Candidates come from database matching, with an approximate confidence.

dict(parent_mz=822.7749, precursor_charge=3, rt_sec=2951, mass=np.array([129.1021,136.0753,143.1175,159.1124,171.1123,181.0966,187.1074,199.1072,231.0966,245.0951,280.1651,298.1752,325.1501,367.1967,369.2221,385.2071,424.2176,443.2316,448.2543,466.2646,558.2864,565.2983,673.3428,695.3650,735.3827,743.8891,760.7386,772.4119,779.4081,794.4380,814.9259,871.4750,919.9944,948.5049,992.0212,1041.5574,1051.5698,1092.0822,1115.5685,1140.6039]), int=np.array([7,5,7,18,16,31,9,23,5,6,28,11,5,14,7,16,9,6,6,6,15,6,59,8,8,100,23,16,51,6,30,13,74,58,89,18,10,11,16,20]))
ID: SVPTVSGPLAAPPPEQEGVQRPPR
Certainty: 0.99
Mods: none
Monoisotopic mass: 2465.3027 Da
Precursor mass error: +0.1 ppm
Bond coverage: 12 of 23
Protein: Spermatogenesis-associated protein 31E1 (SPATA31E1, Q6ZUB1)
Order not fixed by the main ion series: S1-V2, P13-R21, P22-R24
Labelled peaks: 369.2221 -> y3; 695.3650 -> y12++; 743.8891 -> y13++; 779.4081 -> y14++; 814.9259 -> y15++; 871.4750 -> y16++; 919.9944 -> y17++; 948.5049 -> y18++; 992.0212 -> y19++; 1041.5574 -> y20++; 1092.0822 -> y21++; 1140.6039 -> y22++; 760.7386 -> y22+++; 187.1074 -> b2; 385.2071 -> b4; 735.3827 -> y13-NH3++; 367.1967 -> b4-H2O; 466.2646 -> b5-H2O; 159.1124 -> a2; 171.1123 -> PT-CO internal; 181.0966 -> PT-H2O internal; 199.1072 -> PT internal; 280.1651 -> VPT-H2O internal; 298.1752 -> VPT internal

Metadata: The origin of the sample is Homo sapiens. Sample details: material: ejaculated spermatozoa. Proteolytic enzyme: trypsin. Fragmentation = HCD.